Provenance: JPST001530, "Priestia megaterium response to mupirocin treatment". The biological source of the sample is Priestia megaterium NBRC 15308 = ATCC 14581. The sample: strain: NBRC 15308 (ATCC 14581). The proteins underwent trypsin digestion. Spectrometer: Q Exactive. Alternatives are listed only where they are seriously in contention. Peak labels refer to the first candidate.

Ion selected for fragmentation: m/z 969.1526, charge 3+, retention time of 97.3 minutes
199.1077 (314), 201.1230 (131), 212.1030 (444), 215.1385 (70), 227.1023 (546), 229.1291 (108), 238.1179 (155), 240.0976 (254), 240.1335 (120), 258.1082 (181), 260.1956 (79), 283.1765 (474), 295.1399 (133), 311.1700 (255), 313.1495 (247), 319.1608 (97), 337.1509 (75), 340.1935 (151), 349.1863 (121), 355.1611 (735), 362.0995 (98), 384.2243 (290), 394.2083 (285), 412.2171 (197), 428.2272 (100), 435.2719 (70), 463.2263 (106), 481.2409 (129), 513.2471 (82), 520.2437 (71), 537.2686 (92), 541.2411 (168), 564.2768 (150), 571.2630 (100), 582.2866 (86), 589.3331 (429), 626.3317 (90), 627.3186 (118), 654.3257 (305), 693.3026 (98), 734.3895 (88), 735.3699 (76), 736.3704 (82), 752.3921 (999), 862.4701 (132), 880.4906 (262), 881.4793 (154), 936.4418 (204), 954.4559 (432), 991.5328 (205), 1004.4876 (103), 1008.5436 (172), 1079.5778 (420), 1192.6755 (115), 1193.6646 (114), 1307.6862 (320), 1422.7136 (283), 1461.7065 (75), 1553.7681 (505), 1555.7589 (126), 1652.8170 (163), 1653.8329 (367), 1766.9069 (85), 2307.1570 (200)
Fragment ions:
260.1956: y(2)
589.3331: y(6)
752.3921: y(7)
880.4906: y(8)
1008.5436: y(9)
1079.5778: y(10)
1192.6755: y(11)
1307.6862: y(12)
1422.7136: y(13)
1553.7681: y(14)
1652.8170: y(15)
199.1077: b(2)
313.1495: b(4)
412.2171: b(5)
954.4559: b(10)
201.1230: y(4)-NH3++
734.3895: y(7)-H2O
735.3699: y(7)-NH3
862.4701: y(8)-H2O
991.5328: y(9)-NH3
238.1179: b(3)-H2O
295.1399: b(4)-H2O
394.2083: b(5)-H2O
481.2409: b(6)-H2O
582.2866: b(7)-H2O
936.4418: b(10)-H2O
384.2243: a(5)
212.1030: int. PGG
215.1385: int. TL
227.1023: int. PE
240.0976: int. EQ-H2O
258.1082: int. EQ
311.1700: int. PGGV
337.1509: int. PEQ-H2O
349.1863: int. KYG
355.1611: int. PEQ
362.0995: int. MDD
428.2272: int. QWL
463.2263: int. KYGN
541.2411: int. PEQW
654.3257: int. PEQWL
Peptide call: TPGGVSTPEQWLVMDDLAQKYGNGTLK
How sure: confident
Modified residues: none
Calculated mass: 2904.4328 Da
Matched intensity: 77%
Cleavages seen: 15 of 26
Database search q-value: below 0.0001
Neutral mass: 2904.436 Da